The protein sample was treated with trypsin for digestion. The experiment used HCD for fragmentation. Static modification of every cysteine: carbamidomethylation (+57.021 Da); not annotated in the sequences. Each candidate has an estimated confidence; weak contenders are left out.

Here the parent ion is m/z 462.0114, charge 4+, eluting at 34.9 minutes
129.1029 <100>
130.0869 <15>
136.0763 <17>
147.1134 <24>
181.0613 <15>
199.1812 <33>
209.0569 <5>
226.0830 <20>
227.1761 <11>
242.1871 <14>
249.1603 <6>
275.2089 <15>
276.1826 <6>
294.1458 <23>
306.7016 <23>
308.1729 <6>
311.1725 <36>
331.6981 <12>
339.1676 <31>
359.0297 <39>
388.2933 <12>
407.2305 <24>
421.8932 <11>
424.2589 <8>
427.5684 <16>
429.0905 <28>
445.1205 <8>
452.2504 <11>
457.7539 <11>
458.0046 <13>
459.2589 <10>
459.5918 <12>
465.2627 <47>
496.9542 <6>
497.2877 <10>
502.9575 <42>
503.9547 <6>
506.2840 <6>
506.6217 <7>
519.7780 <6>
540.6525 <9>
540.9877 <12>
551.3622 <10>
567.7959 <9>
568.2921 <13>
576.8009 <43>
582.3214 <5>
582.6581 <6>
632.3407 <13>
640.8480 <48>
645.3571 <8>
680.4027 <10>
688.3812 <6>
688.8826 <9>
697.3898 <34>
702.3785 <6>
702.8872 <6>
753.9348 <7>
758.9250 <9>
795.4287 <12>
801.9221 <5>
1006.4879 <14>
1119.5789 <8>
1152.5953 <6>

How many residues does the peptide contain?
A total of 15 residues.

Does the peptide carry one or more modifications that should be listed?
Yes, it is modified: cyclisation to pyroglutamate on the N-terminus.

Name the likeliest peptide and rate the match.
1. [Gln->pyro-Glu]-QNIILKNDKDEYLKK (confidence 99%)

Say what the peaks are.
[(147.11, "y1"), (275.21, "y2"), (388.29, "y3"), (551.36, "y4"), (276.18, "y4 2+"), (680.40, "y5"), (795.43, "y6"), (519.78, "y8 2+"), (1152.60, "y9"), (576.80, "y9 2+"), (640.85, "y10 2+"), (427.57, "y10 3+"), (697.39, "y11 2+"), (465.26, "y11 3+"), (753.93, "y12 2+"), (502.96, "y12 3+"), (540.65, "y13 3+"), (226.08, "b2"), (339.17, "b3"), (452.25, "b4"), (129.10, "y1-H2O"), (130.09, "y1-NH3"), (331.70, "y5-H2O 2+"), (567.80, "y9-H2O 2+"), (568.29, "y9-NH3 2+"), (632.34, "y10-NH3 2+"), (688.38, "y11-H2O 2+"), (688.88, "y11-NH3 2+"), (209.06, "b2-NH3"), (311.17, "a3"), (424.26, "a4"), (457.75, "parent-NH3 4+"), (199.18, "internal II-CO"), (227.18, "internal II"), (242.19, "internal LK"), (136.08, "imm(Y)"), (458.00, "parent-NH3 4+ iso1"), (540.99, "y13 3+ iso1")]

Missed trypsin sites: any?
Yes, 3; the enzyme did not cut after K6, K9 and K14.

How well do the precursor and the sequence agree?
That is an error of +6.6 ppm, since the calculated m/z is 462.0084.

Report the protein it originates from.
Cilia- and flagella-associated protein 47 (CFAP47, Q6ZTR5), residues 1433 to 1447.